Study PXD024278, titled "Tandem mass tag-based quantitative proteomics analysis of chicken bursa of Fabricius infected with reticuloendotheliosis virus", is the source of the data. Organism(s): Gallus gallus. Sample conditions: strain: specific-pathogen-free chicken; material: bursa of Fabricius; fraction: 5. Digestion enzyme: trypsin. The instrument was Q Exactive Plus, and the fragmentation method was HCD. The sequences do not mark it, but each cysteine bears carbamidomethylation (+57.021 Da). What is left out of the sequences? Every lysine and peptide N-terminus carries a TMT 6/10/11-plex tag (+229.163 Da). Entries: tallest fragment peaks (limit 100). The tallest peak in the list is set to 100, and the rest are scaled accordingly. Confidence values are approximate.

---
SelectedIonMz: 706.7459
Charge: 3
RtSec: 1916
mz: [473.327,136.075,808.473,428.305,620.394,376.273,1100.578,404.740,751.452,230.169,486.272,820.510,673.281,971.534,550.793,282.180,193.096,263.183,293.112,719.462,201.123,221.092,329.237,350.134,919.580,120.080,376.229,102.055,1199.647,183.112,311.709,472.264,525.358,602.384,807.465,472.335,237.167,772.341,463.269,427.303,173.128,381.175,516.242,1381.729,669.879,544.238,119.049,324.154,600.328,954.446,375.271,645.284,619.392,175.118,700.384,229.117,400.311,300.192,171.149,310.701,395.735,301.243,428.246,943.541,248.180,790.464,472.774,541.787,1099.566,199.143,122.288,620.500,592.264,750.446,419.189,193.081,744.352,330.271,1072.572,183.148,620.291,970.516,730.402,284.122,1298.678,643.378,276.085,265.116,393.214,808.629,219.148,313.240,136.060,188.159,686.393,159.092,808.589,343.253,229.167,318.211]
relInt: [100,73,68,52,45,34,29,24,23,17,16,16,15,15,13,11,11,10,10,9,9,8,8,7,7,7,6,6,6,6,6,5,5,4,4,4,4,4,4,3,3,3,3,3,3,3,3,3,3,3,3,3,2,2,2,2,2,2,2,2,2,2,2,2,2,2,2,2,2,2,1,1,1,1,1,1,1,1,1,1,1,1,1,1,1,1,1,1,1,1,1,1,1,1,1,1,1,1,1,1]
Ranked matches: {"VVPPEGYEVVTVFPK": 0.99}
Modified residues: only the fixed ones
Formula: C96[13C]8H162N18[15N]2O26
Theoretical neutral mass: 2117.2178 Da
Explained intensity: 79%
Backbone bonds with an ion: 13 of 14
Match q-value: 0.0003
Protein: PDZ and LIM domain 1 (PDLIM1, A0A8V0ZLR0)
Location: 371-385
Residues the ladder does not order: P4-E5
Peak annotations: 473.33: y2 | 136.08: Imm-Y | 808.47: b6 | 428.31: b2 | 620.39: y3 | 376.27: y1 | 1100.58: b8 | 751.45: b5 | 230.17: whole tag | 820.51: y5 | 673.28: int PPEGYE | 971.53: b7 | 282.18: int VVT-H2O | 193.10: int GY-CO | 293.11: int YE | 719.46: y4 | 201.12: int VT | 221.09: int GY | 329.24: b1 | 350.13: int EGY | 919.58: y6 | 120.08: Imm-F | 102.06: Imm-E | 1199.65: b9 | 183.11: int VT-H2O | 525.36: b3 | 602.38: y3-H2O | 237.17: y2++ | 173.13: int VT-CO | 381.18: int PPEG | 544.24: int PPEGY | 324.15: int PPE | 229.12: int EV | 400.31: a2 | 300.19: int VVT | 171.15: int VV-CO | 310.70: y3++ | 301.24: a1 | 943.54: a7 | 790.46: b6-H2O | 199.14: int VV | 284.12: int PEG | 265.12: int YE-CO